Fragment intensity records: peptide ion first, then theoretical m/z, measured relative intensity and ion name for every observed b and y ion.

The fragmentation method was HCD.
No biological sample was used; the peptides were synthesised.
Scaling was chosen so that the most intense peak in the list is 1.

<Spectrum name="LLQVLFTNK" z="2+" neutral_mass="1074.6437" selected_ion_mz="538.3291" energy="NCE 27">
<moz>147.113 227.175 261.156 355.234 362.203 425.245 454.302 481.787 509.272 622.356 721.424 849.483 962.567</moz>
<RelativeIntensity>0.29 0.56 0.23 0.35 0.21 0.23 0.15 0.11 0.41 0.52 0.73 1.00 0.13</RelativeIntensity>
<assignment>"y1" "b2" "y2" "b3" "y3" "y7(2+)" "b4" "y8(2+)" "y4" "y5" "y6" "y7" "y8"</assignment>
</Spectrum>

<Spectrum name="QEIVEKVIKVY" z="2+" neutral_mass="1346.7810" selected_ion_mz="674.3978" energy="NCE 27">
<moz>182.081 258.108 281.150 371.193 409.245 470.279 522.329 545.847 583.861 599.304 749.492 826.467 878.535 939.551 977.603 1067.646 1090.687</moz>
<RelativeIntensity>1.00 0.53 0.35 0.26 0.33 0.04 0.12 0.08 0.42 0.06 0.15 0.15 0.17 0.19 0.18 0.06 0.20</RelativeIntensity>
<assignment>"y1" "b2" "y2" "b3" "y3" "b8(2+)" "y4" "y9(2+)" "b10(2+)" "b5" "y6" "b7" "y7" "b8" "y8" "b9" "y9"</assignment>
</Spectrum>

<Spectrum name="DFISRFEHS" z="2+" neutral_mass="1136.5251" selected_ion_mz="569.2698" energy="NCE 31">
<moz>106.050 243.109 263.103 338.164 372.151 376.187 381.680 438.222 448.219 463.219 511.756 516.749 519.220 619.320 675.321 762.353 766.388 875.437 895.431 1032.490</moz>
<RelativeIntensity>0.01 0.41 0.50 0.01 0.04 0.05 0.03 0.25 0.01 0.02 0.38 0.56 0.05 0.12 0.09 0.58 0.09 0.44 1.00 0.02</RelativeIntensity>
<assignment>"y1" "y2" "b2" "y5(2+)" "y3" "b3" "y6(2+)" "y7(2+)" "b7(2+)" "b4" "y8(2+)" "b8(2+)" "y4" "b5" "y5" "y6" "b6" "y7" "b7" "b8"</assignment>
</Spectrum>

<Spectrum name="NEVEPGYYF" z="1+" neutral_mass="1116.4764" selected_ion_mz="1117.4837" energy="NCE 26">
<moz>244.093 329.150 343.161 472.204 492.213 549.234 569.257 626.278 646.287 775.330 789.341 874.398 952.405</moz>
<RelativeIntensity>0.06 0.02 0.08 0.08 0.01 0.01 0.01 0.02 1.00 0.07 0.13 0.01 0.09</RelativeIntensity>
<assignment>"b2" "y2" "b3" "b4" "y3" "y4" "b5" "b6" "y5" "y6" "b7" "y7" "b8"</assignment>
</Spectrum>

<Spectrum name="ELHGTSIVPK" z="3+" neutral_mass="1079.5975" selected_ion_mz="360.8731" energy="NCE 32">
<moz>122.586 147.113 172.121 228.663 244.166 343.234 380.193 419.743 437.214 456.318 538.262 543.350 625.294 701.419 738.378</moz>
<RelativeIntensity>0.01 0.26 0.01 0.01 1.00 0.25 0.06 0.01 0.03 0.02 0.03 0.01 0.06 0.01 0.01</RelativeIntensity>
<assignment>"y2(2+)" "y1" "y3(2+)" "y4(2+)" "y2" "y3" "b3" "y8(2+)" "b4" "y4" "b5" "y5" "b6" "y7" "b7"</assignment>
</Spectrum>

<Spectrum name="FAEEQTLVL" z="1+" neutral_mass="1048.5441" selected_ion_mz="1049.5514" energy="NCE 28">
<moz>219.113 231.170 348.155 445.302 477.198 573.361 605.257 706.304 819.388 918.457</moz>
<RelativeIntensity>0.33 0.09 0.62 0.03 0.76 0.07 0.67 0.99 1.00 0.52</RelativeIntensity>
<assignment>"b2" "y2" "b3" "y4" "b4" "y5" "b5" "b6" "b7" "b8"</assignment>
</Spectrum>

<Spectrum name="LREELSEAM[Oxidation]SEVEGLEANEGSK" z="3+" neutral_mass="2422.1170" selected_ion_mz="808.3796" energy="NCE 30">
<moz>147.113 234.145 270.192 291.166 399.235 420.209 429.222 464.740 528.278 534.252 538.258 566.778 581.774 605.289 641.362 646.295 695.830 728.394 734.332 748.333 760.351 788.862 847.416 857.436 904.437 928.473 1033.480 1075.509 1132.548 1162.541 1261.591 1291.583 1348.623 1390.652 1519.694 1576.716</moz>
<RelativeIntensity>0.12 0.06 0.03 0.22 0.03 0.19 0.08 0.22 0.17 0.26 0.23 0.03 0.13 0.62 0.29 0.13 0.08 0.16 0.64 0.02 0.03 0.04 0.21 0.45 1.00 0.54 0.80 0.28 0.33 0.08 0.06 0.28 0.10 0.08 0.03 0.03</RelativeIntensity>
<assignment>"y1" "y2" "b2" "y3" "b3" "y4" "b7(2+)" "b8(2+)" "b4" "y5" "b9(2+)" "y11(2+)" "b10(2+)" "y6" "b5" "b11(2+)" "b12(2+)" "b6" "y7" "y14(2+)" "b13(2+)" "b14(2+)" "y8" "b7" "y9" "b8" "y10" "b9" "y11" "b10" "y12" "b11" "y13" "b12" "b13" "b14"</assignment>
</Spectrum>

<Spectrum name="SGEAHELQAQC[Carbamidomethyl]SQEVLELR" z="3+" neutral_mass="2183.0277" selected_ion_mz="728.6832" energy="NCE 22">
<moz>175.119 288.203 345.140 417.246 426.696 443.753 462.215 482.199 487.269 526.244 530.330 567.285 606.259 611.242 629.398 631.314 649.775 666.832 713.804 724.326 730.862 758.441 778.326 827.860 852.385 884.402 886.499 920.455 923.422 948.923 973.531 1005.465 1051.480 1133.562 1211.511 1261.620 1298.543 1332.658 1426.602</moz>
<RelativeIntensity>0.18 0.38 0.03 0.50 0.25 0.08 0.40 0.02 0.15 0.81 0.74 0.46 0.77 0.06 0.71 0.31 0.27 0.23 0.40 0.24 0.02 0.79 1.00 0.50 0.56 0.29 0.51 0.03 0.46 0.30 0.83 0.12 0.59 0.91 0.16 0.10 0.06 0.06 0.02</RelativeIntensity>
<assignment>"y1" "y2" "b4" "y3" "b8(2+)" "y7(2+)" "b9(2+)" "b5" "y8(2+)" "b10(2+)" "y4" "y9(2+)" "b11(2+)" "b6" "y5" "y10(2+)" "b12(2+)" "y11(2+)" "b13(2+)" "b7" "y12(2+)" "y6" "b14(2+)" "b15(2+)" "b8" "b16(2+)" "y7" "y15(2+)" "b9" "b17(2+)" "y8" "b18(2+)" "b10" "y9" "b11" "y10" "b12" "y11" "b13"</assignment>
</Spectrum>

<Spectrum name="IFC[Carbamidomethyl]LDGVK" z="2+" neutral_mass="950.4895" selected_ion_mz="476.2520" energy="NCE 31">
<moz>147.113 246.181 261.160 303.203 346.176 418.230 419.710 421.190 531.314 691.344 838.413</moz>
<RelativeIntensity>0.08 0.02 0.13 0.26 0.03 0.14 0.10 0.04 0.22 1.00 0.70</RelativeIntensity>
<assignment>"y1" "y2" "b2" "y3" "y6(2+)" "y4" "y7(2+)" "b3" "y5" "y6" "y7"</assignment>
</Spectrum>

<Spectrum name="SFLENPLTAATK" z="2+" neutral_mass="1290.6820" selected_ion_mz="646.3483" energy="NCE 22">
<moz>147.113 235.108 248.160 319.198 348.192 351.213 390.235 408.235 472.756 477.234 491.282 529.298 591.277 602.832 604.366 688.330 701.419 801.414 815.462 902.462 944.505 973.499 1044.536 1057.589 1145.584</moz>
<RelativeIntensity>0.06 0.89 0.11 0.12 0.47 0.01 0.11 0.05 0.02 0.29 0.13 0.64 0.23 0.07 0.04 0.02 1.00 0.03 0.73 0.03 0.75 0.03 0.03 0.58 0.02</RelativeIntensity>
<assignment>"y1" "b2" "y2" "y3" "b3" "y7(2+)" "y4" "y8(2+)" "y9(2+)" "b4" "y5" "y10(2+)" "b5" "y11(2+)" "y6" "b6" "y7" "b7" "y8" "b8" "y9" "b9" "b10" "y10" "b11"</assignment>
</Spectrum>

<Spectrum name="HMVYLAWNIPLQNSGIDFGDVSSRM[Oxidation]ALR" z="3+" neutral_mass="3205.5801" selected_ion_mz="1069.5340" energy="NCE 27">
<moz>175.119 269.107 368.175 468.258 531.238 627.817 644.323 715.360 870.920 901.439 934.950 1015.482 1040.018 1096.560 1128.566 1153.582 1246.621 1254.626 1282.140 1338.682 1338.703 1420.213 1469.748 1626.790</moz>
<RelativeIntensity>0.33 0.99 0.59 0.12 0.35 0.34 0.34 0.38 0.08 0.21 0.23 0.26 1.00 0.29 0.39 0.53 0.51 0.20 0.64 0.40 0.40 0.52 0.57 0.11</RelativeIntensity>
<assignment>"y1" "b2" "b3" "y8(2+)" "b4" "y11(2+)" "b5" "b6" "y16(2+)" "b7" "y17(2+)" "b8" "y19(2+)" "y20(2+)" "b9" "y21(2+)" "y22(2+)" "y11" "y23(2+)" "y24(2+)" "b11" "y25(2+)" "y26(2+)" "y15"</assignment>
</Spectrum>

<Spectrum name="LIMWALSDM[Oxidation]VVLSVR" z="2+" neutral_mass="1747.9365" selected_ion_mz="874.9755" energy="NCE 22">
<moz>175.119 227.175 274.187 358.216 361.219 474.303 544.295 573.372 615.332 696.371 728.416 761.891 818.433 934.503 1021.535 1134.619 1205.656 1275.648 1388.732 1391.735</moz>
<RelativeIntensity>0.16 0.40 0.16 0.13 0.64 0.43 0.16 0.16 0.45 0.37 0.43 0.59 0.19 0.43 1.00 0.83 0.80 0.34 0.17 0.15</RelativeIntensity>
<assignment>"y1" "b2" "y2" "b3" "y3" "y4" "b4" "y5" "b5" "y12(2+)" "b6" "y13(2+)" "y14(2+)" "y8" "y9" "y10" "y11" "b11" "b12" "y12"</assignment>
</Spectrum>